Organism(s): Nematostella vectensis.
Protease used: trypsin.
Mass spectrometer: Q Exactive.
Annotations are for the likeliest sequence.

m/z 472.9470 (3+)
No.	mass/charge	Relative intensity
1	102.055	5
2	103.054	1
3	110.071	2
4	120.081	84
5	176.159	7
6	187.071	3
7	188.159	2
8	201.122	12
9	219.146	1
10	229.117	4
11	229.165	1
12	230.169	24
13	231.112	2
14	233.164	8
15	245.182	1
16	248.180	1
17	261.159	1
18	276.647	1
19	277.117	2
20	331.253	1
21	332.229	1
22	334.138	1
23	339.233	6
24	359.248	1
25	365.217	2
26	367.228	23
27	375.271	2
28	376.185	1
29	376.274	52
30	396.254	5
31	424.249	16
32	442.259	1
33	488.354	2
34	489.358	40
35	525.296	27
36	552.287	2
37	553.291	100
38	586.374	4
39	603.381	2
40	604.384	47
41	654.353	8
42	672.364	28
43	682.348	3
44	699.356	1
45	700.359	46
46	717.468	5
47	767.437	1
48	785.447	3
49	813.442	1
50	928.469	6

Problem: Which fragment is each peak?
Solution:
376.27 → y1
489.36 → y2
245.18 → y2(2+)
604.38 → y3
717.47 → y4
367.23 → b1
424.25 → b2
553.29 → b3
700.36 → b4
813.44 → b5
928.47 → b6
359.25 → y1-NH3
586.37 → y3-H2O
682.35 → b4-H2O
339.23 → a1
396.25 → a2
525.30 → a3
672.36 → a4
785.45 → a5
187.07 → internal GE
201.12 → internal ID-CO
229.12 → internal ID
233.16 → internal FI-CO
261.16 → internal FI
277.12 → internal EF
334.14 → internal GEF
376.19 → internal FID
102.06 → immonium E
110.07 → immonium H
120.08 → immonium F
230.17 → intact tag

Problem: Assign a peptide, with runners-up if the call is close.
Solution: [TMT6plex]-HGEFIDLK[TMT6plex] [0.99]